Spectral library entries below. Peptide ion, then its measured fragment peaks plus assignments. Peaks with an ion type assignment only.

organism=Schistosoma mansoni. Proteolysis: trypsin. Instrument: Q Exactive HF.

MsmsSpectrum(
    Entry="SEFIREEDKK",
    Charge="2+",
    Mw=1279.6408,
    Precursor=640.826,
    mz_values=[120.080, 129.102, 130.086, 147.112, 189.086, 217.081, 244.129, 257.196, 258.179, 275.207, 364.149, 631.824, 633.338, 863.425, 891.415, 1006.445, 1064.571, 1134.537],
    intensity_values=[51, 424, 174, 240, 106, 83, 11, 22, 17, 153, 23, 21, 75, 64, 138, 1000, 106, 368],
    annotation=["F immonium", "y1-H2O", "y1-NH3", "y1", "a2", "b2", "internal DK", "y2-H2O", "y2-NH3", "y2", "b3", "p-H2O 2+", "b5", "a7", "b7", "b8", "y8", "b9"]
)
Match probability: 99%

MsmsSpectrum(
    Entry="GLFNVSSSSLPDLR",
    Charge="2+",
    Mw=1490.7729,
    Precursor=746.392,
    mz_values=[120.081, 143.118, 171.112, 175.118, 186.123, 201.123, 214.118, 234.123, 262.118, 288.202, 318.181, 361.186, 375.202, 432.223, 483.255, 500.281, 514.264, 531.292, 613.364, 700.398, 787.429, 874.461, 943.478, 961.492, 1060.559, 1157.574, 1174.603, 1321.670],
    intensity_values=[317, 77, 38, 78, 15, 21, 32, 12, 155, 486, 40, 16, 11, 44, 85, 156, 28, 38, 35, 86, 149, 267, 36, 1000, 203, 20, 134, 18],
    annotation=["F immonium", "a2", "b2", "y1", "internal NV-CO", "internal SL", "internal NV", "internal FN-CO", "internal FN", "y2", "b3", "internal FNV", "internal LFN", "b4", "y4-NH3", "y4", "b5-NH3", "b5", "y5", "y6", "y7", "y8", "y9-H2O", "y9", "y10", "y11-NH3", "y11", "y12"]
)
Match probability: 99%

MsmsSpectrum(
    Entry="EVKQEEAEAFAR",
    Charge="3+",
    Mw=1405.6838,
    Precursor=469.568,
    mz_values=[101.071, 102.055, 120.081, 158.092, 175.118, 201.087, 201.123, 211.107, 229.129, 246.156, 339.203, 393.223, 464.260, 467.262, 575.293, 593.303, 596.302, 664.339, 725.344, 1232.572],
    intensity_values=[166, 629, 563, 90, 488, 81, 169, 78, 96, 174, 75, 448, 1000, 137, 265, 528, 122, 493, 98, 113],
    annotation=["Q immonium", "a1", "F immonium", "y1-NH3", "y1", "internal EA", "a2", "b2-H2O", "y2-NH3", "y2", "b3-H2O", "y3", "y4", "b4-H2O", "y5-H2O", "y5", "b5-H2O", "y6", "b6-H2O", "b11"]
)
Match probability: 99%